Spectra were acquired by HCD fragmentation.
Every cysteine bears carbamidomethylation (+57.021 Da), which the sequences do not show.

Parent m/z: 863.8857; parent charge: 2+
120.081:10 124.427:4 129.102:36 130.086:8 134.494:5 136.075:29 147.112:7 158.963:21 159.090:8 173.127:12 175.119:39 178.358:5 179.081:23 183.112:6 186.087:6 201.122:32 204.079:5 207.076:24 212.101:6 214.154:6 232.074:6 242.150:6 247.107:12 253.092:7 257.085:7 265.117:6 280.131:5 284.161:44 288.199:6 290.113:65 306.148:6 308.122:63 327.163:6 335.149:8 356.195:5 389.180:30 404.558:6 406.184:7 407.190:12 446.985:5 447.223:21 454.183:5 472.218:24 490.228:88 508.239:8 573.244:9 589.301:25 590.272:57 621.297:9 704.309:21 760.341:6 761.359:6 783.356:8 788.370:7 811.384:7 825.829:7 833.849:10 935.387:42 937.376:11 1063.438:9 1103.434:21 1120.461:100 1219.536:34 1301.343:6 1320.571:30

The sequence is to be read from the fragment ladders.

Taking the precursor at m/z 863.8857 with its charge of 2+, we get a neutral mass of 1725.757 Da.

y ions read from the C-terminal end; the starting point is water plus a proton (19.018):
y1 175.119: +156.101 = R
y2 335.149: +160.030 = C(+57.02)
y3 406.184: +71.035 = A
y5 590.272: +184.088 = possibly P + S
y6 704.309: +114.037 = N
y8 935.387: +231.078 = possibly A + C(+57.02)
y9 1063.438: +128.051 = Q
y10 1120.461: +57.023 = G
y11 1219.536: +99.075 = V
y12 1320.571: +101.035 = T
Subtract the last y ion from the whole peptide (MH+): 406.19 = an unresolved gap

b ions read from the N-terminal end; the starting point is a proton (1.007):
b1 207.076: +206.069 = Y with the terminal +43.01
b2 308.122: +101.046 = T
b3 407.190: +99.068 = V
b4 508.239: +101.049 = T

Reading, N- to C-terminus: (carb)-YTVTVGQ{231.078}N{184.088}ACR (unresolved stretches are given as masses).

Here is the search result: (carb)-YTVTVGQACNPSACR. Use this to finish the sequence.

The gap of 231.078 is AC(cam), calculated 231.068.
The gap of 184.088 is PS, calculated 184.085.
Its calculated mass is 1725.756 Da, and the precursor gives 1725.757.

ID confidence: 0.99
Assignments:
mz,ion
175.119,y1+ +R
335.149,y2+ +C
406.184,y3+ +A
590.272,y5+ +PS
704.309,y6+ +N
935.387,y8+ +AC
1063.438,y9+ +Q
1120.461,y10+ +G
1219.536,y11+ +V
1320.571,y12+ +T
207.076,b1+ +(carb)-Y
308.122,b2+ +T
407.190,b3+ +V
508.239,b4+ +T
573.244,y5-NH3+
1103.434,y10-NH3+
290.113,b2-H2O+
389.180,b3-H2O+
490.228,b4-H2O+
589.301,b5-H2O+
179.081,a1+
280.131,a2+
173.127,int. TV-CO
183.112,int. TV-H2O
186.087,int. GQ
201.122,int. TV
204.079,int. AC-CO
212.101,int. NP
232.074,int. AC
136.075,Imm-Y